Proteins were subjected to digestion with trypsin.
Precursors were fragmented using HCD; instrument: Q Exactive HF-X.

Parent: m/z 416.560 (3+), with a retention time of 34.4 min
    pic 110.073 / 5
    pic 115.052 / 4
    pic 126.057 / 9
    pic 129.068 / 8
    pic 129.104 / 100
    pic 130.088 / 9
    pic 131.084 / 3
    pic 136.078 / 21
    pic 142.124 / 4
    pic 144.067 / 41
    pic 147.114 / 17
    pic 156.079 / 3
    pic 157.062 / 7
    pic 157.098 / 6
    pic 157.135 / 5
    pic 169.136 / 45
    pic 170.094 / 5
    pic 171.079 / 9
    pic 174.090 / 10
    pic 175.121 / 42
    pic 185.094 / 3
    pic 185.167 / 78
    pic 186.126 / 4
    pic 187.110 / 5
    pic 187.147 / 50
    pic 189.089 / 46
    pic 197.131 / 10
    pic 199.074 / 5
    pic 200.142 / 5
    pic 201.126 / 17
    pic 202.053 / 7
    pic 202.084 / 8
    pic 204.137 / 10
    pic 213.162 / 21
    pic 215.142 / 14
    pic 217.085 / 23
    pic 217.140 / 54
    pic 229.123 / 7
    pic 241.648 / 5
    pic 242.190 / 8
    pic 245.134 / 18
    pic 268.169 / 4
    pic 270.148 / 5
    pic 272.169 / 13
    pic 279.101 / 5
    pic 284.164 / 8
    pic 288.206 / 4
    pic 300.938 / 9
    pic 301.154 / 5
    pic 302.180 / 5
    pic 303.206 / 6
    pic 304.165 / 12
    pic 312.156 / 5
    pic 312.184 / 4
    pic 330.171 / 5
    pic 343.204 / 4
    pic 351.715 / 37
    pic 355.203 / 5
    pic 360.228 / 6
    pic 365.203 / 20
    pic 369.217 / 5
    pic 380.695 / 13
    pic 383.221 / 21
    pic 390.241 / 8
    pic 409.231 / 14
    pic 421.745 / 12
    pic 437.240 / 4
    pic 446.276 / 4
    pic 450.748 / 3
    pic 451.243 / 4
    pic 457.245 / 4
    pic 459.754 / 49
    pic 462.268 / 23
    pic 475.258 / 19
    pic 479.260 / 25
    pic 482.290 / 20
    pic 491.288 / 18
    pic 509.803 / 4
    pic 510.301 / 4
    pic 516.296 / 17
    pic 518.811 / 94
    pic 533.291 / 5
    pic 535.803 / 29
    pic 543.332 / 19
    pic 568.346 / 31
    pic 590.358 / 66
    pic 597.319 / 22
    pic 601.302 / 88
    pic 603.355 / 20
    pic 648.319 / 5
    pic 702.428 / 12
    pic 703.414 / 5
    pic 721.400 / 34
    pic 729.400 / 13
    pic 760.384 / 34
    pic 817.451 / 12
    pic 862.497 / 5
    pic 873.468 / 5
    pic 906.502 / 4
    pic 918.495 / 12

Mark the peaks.
129.104 → y1-18
459.754 → y8^2+
189.089 → a2
351.715 → y6^2+
217.085 → b2
603.355 → y5
475.258 → y4
147.114 → y1
516.296 → y9^2+
409.231 → y7^2+
918.495 → y8
702.428 → y6
817.451 → y7
130.088 → y1-17
229.123 → y4-18^2+
360.228 → y3
199.074 → b2-18
330.171 → b3
312.156 → b3-18
302.180 → y5^2+
343.204 → y3-17
451.243 → y8-17^2+
457.245 → y4-18
450.748 → y8-18^2+

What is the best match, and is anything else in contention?
DTITDVKDNVK (high)

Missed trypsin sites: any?
After K7; 1 in total.

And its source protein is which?
CsbD family protein (KII88_07735, A0AB35G0U0, Leuconostoc gelidum), residues 46 to 56; it is shared, with other genes numbering 1.

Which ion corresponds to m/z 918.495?
m/z 918.495 is y8: the last 8 residues (TDVKDNVK), charge 1+.